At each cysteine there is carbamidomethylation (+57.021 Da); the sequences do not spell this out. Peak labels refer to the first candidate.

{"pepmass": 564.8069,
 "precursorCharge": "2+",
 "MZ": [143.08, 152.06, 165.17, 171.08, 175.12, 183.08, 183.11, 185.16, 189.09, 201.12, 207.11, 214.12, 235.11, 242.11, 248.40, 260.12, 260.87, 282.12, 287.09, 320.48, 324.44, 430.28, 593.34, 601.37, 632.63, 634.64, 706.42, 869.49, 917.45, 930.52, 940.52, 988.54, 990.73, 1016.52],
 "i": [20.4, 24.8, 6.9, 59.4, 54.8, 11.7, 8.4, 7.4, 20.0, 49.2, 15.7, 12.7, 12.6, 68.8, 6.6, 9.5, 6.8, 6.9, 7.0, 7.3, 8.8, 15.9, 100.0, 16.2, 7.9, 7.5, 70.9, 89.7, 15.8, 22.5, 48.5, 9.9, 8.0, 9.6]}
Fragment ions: {"175.12": "y1", "430.28": "y4", "593.34": "y5", "706.42": "y6", "869.49": "y7", "940.52": "y8", "189.09": "b2", "260.12": "b3", "171.08": "b2-H2O", "242.11": "b3-H2O", "207.11": "internal AY-CO", "235.11": "internal AY"}
Potential peptides:
* STAYLYAIAR: high
Chemical formula: C52H81N13O15
Monoisotopic mass: 1127.5975 Da
Cleavages seen: 6 of 9
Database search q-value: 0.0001
From protein: Breast cancer type 1 susceptibility protein homolog (brc-1, B6VQ60)
Residues: 441-450
Species: Caenorhabditis elegans
Neutral mass: 1127.599 Da
Order not fixed by the main ion series: S1-T2, A7-A9

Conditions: The material is from Caenorhabditis elegans. Conditions of this sample: material: whole worm lysate, RNA bait pulldown; time: gravid adult; medium: NGM plates with E. coli HB101. Proteolysis was carried out with trypsin. The peptides were measured on Q Exactive. Note that fragments of known charge are reported as if singly charged.